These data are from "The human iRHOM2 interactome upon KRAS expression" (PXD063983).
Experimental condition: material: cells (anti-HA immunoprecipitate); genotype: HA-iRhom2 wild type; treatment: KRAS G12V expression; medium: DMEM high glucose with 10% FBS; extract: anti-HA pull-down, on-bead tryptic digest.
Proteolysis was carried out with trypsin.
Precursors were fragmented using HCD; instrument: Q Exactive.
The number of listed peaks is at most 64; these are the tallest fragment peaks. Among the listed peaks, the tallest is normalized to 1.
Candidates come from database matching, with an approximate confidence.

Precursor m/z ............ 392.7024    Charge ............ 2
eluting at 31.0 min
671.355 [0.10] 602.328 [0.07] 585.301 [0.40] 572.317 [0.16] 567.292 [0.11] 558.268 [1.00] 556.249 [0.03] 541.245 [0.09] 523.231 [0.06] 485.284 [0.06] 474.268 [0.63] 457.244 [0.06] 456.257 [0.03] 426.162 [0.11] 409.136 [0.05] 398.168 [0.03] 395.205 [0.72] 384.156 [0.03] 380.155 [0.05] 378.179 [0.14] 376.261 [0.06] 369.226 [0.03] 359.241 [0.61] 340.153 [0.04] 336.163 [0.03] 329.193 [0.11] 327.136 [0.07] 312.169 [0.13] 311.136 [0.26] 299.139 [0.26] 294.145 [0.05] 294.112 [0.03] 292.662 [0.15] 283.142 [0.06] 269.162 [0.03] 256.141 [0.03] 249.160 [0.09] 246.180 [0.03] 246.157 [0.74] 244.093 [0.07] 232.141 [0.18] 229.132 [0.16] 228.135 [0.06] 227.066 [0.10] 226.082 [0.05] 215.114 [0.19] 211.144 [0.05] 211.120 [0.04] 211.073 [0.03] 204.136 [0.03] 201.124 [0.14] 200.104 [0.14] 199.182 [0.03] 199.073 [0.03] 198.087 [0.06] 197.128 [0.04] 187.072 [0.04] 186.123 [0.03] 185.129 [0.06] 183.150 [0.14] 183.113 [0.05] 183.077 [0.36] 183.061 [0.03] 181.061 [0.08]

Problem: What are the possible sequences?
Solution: [Gln->pyro-Glu]-QAQDLAR
Probability: 98%
Lower-ranked matches: -

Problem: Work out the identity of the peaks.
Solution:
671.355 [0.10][unassigned] 602.328 [0.07][y5] 585.301 [0.40][y5-NH3] 572.317 [0.16][unassigned] 567.292 [0.11][unassigned] 558.268 [1.00][unassigned] 556.249 [0.03][unassigned] 541.245 [0.09][unassigned] 523.231 [0.06][unassigned] 485.284 [0.06][unassigned] 474.268 [0.63][y4] 457.244 [0.06][y4-NH3] 456.257 [0.03][y4-H2O] 426.162 [0.11][b4] 409.136 [0.05][b4-NH3] 398.168 [0.03][a4] 395.205 [0.72][unassigned] 384.156 [0.03][unassigned] 380.155 [0.05][unassigned] 378.179 [0.14][unassigned] 376.261 [0.06][unassigned] 369.226 [0.03][unassigned] 359.241 [0.61][y3] 340.153 [0.04][unassigned] 336.163 [0.03][unassigned] 329.193 [0.11][unassigned] 327.136 [0.07][unassigned] 312.169 [0.13][unassigned] 311.136 [0.26][b3] 299.139 [0.26][unassigned] 294.145 [0.05][unassigned] 294.112 [0.03][b3-NH3] 292.662 [0.15][y5-H2O++] 283.142 [0.06][a3] 269.162 [0.03][unassigned] 256.141 [0.03][unassigned] 249.160 [0.09][unassigned] 246.180 [0.03][unassigned] 246.157 [0.74][y2] 244.093 [0.07][internal QD] 232.141 [0.18][unassigned] 229.132 [0.16][y2-NH3] 228.135 [0.06][unassigned] 227.066 [0.10][unassigned] 226.082 [0.05][unassigned] 215.114 [0.19][unassigned] 211.144 [0.05][unassigned] 211.120 [0.04][unassigned] 211.073 [0.03][unassigned] 204.136 [0.03][unassigned] 201.124 [0.14][unassigned] 200.104 [0.14][internal AQ] 199.182 [0.03][unassigned] 199.073 [0.03][unassigned] 198.087 [0.06][unassigned] 197.128 [0.04][unassigned] 187.072 [0.04][unassigned] 186.123 [0.03][unassigned] 185.129 [0.06][internal LA] 183.150 [0.14][unassigned] 183.113 [0.05][unassigned] 183.077 [0.36][b2] 183.061 [0.03][unassigned] 181.061 [0.08][unassigned]

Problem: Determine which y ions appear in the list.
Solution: y2, y3, y4 and y5.

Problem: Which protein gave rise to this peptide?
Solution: GTPase HRas (HRAS, P01112), residues 129 to 135 (shared; other genes: 1).

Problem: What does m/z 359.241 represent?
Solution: Peak at m/z 359.241, assigned y3: the last 3 residues (LAR), charge 1+.